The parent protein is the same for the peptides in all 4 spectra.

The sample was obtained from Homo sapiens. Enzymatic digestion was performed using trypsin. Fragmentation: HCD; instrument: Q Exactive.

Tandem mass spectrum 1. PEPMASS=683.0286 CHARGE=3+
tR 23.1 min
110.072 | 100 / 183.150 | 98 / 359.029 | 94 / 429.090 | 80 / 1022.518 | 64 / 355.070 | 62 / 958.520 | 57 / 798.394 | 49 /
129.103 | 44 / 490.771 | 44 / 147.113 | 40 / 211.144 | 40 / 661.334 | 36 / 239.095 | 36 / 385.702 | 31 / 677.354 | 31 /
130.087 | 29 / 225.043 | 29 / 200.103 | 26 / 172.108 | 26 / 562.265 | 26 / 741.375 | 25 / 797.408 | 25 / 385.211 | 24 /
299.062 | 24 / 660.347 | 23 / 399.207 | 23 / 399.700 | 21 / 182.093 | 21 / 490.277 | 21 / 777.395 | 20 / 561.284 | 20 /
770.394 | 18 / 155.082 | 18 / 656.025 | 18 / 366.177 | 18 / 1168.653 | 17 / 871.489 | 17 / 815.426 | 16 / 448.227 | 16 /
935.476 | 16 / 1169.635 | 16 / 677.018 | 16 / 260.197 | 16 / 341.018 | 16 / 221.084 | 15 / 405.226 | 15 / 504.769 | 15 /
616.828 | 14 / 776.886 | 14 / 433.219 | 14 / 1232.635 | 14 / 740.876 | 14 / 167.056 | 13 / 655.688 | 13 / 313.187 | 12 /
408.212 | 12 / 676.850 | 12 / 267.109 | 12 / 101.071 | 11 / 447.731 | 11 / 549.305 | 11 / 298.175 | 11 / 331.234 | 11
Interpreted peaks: a1 at 101.07; H immonium at 110.07; y1-18 at 129.10; y1-17 at 130.09; y1 at 147.11; a2 at 172.11; b2-18 at 182.09; internal-PI-28 at 183.15; b2 at 200.10; internal-PI at 211.14; y2 at 260.20; internal-HE at 267.11; internal-PIS at 298.18; b3 at 313.19; y3 at 331.23; internal-HEV at 366.18; internal-PISS at 385.21; b7-18^2+ at 399.21; b7-17^2+ at 399.70; b7^2+ at 408.21; b4-17 at 433.22; b8-18^2+ at 447.73; b8-17^2+ at 448.23; b9-17^2+ at 504.77; y5 at 549.31; b5-17 at 562.27; y12^2+ at 616.83; b6-18 at 660.35; b6-17 at 661.33; b13-17^2+ at 676.85; precursor-18^3+ at 677.02; precursor-17^3+ at 677.35; b14-18^2+ at 740.88; b14-17^2+ at 741.38; b15-17^2+ at 776.89; b15-17^2+ isotope at 777.40; b7-18 at 797.41; b7-17 at 798.39; y9-64 at 871.49; y10-64 at 958.52; y10 at 1022.52; y12-64 at 1168.65
Sequence: QALHEVHPISSGLEAM(+15.99)ALK
How sure: high
Other candidates: none in contention

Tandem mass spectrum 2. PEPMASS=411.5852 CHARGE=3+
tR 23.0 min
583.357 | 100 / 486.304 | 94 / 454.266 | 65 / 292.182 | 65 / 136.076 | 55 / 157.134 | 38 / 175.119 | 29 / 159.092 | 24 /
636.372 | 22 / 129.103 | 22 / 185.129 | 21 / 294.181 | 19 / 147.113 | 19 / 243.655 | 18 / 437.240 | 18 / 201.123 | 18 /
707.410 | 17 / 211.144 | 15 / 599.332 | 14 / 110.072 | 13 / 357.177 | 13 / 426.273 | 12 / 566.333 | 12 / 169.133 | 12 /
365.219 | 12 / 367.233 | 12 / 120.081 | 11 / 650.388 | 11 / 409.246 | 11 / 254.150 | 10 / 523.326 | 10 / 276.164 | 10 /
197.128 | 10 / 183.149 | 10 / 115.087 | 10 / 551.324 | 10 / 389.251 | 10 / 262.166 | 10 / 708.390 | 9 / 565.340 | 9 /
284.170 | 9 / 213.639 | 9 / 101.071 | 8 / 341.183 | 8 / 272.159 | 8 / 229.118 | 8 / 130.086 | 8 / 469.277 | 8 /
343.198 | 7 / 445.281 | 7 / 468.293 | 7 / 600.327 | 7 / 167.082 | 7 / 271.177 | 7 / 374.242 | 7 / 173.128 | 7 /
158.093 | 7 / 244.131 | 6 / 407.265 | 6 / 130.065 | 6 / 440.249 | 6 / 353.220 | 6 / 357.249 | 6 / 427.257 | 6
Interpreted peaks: y1-17 at 158.09; internal-PV-28 at 169.13; y1 at 175.12; internal-PL-28 at 183.15; internal-PV at 197.13; internal-PL at 211.14; y4^2+ at 243.66; b2 at 244.13; y2-17 at 271.18; b5^2+ at 276.16; y5^2+ at 292.18; internal-PVP at 294.18; b3 at 341.18; b7-18^2+ at 365.22; y3 at 389.25; internal-PLPV at 407.27; internal-PPTL at 409.25; a4 at 426.27; b4-17 at 437.24; b4 at 454.27; y4-18 at 468.29; y4-17 at 469.28; y4 at 486.30; a5 at 523.33; b5 at 551.32; y5-17 at 566.33; y5 at 583.36; b6 at 650.39
Sequence: DKPLPVPPTLR
How sure: high
Other candidates: none in contention

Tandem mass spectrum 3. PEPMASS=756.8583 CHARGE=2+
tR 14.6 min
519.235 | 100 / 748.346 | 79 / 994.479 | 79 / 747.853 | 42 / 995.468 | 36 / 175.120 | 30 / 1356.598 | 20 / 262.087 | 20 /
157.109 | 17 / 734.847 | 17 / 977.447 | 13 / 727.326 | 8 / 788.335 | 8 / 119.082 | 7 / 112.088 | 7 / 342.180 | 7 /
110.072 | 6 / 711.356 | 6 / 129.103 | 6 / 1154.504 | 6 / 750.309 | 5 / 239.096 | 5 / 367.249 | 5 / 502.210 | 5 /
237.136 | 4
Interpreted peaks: R-17 immonium at 112.09; y1-18 at 157.11; y1 at 175.12; b2-17 at 237.14; internal-C(+57.02)T at 262.09; y3-17 at 342.18; b3 at 367.25; y4-17 at 502.21; y4 at 519.24; precursor-18^2+ at 747.85; precursor-17^2+ at 748.35; y7 at 788.34; b9-17 at 977.45; b9 at 994.48; b10 at 1154.50; y12 at 1356.60
Sequence: RPLPC(+57.02)TPGDC(+57.02)PSR
How sure: high
Other candidates: none in contention

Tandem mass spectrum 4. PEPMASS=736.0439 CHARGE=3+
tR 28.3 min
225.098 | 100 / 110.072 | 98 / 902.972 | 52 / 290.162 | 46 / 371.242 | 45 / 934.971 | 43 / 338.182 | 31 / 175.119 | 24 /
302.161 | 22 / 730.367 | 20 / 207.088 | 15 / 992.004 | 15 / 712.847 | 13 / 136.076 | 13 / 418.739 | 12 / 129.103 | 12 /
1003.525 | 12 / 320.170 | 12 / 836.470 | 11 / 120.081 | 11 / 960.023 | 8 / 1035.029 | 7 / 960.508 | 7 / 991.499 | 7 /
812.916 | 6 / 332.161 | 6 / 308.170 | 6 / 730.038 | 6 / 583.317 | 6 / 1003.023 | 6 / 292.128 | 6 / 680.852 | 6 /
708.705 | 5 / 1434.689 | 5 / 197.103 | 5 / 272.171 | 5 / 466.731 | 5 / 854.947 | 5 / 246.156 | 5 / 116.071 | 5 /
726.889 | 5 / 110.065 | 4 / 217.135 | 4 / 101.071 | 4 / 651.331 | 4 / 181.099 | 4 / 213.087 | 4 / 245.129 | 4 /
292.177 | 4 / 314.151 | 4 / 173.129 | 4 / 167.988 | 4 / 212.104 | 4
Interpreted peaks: Q immonium at 101.07; H immonium at 110.07; F immonium at 120.08; y1 at 175.12; a2 at 197.10; b2-18 at 207.09; internal-PD at 213.09; internal-PF-28 at 217.14; b2 at 225.10; internal-PF at 245.13; y2 at 272.17; internal-PFS-18 at 314.15; b3-18 at 320.17; internal-PFS at 332.16; b3 at 338.18; y3 at 371.24; y7^2+ at 418.74; y5 at 583.32; b6-18 at 651.33; y12-64^2+ at 680.85; y12^2+ at 712.85; precursor-18^3+ at 730.04; precursor-17^3+ at 730.37; y14^2+ at 812.92; y7 at 836.47; y16-64^2+ at 902.97; y16^2+ at 934.97; y17^2+ at 991.50; y17^2+ isotope at 992.00; y18-64^2+ at 1003.02; y18-64^2+ isotope at 1003.53; y18^2+ at 1035.03
Sequence: HSLPFSLPSQM(+15.99)EPRPDVPR
How sure: high
Other candidates: none in contention

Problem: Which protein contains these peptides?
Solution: E3 ubiquitin-protein ligase CBL (CBL, P22681).

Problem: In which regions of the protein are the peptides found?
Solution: QALHEVHPISSGLEAMALK (207-225), DKPLPVPPTLR (530-540), RPLPCTPGDCPSR (563-575), HSLPFSLPSQMEPRPDVPR (618-636).

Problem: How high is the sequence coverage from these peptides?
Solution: covered=62; length=906 residues; coverage=7%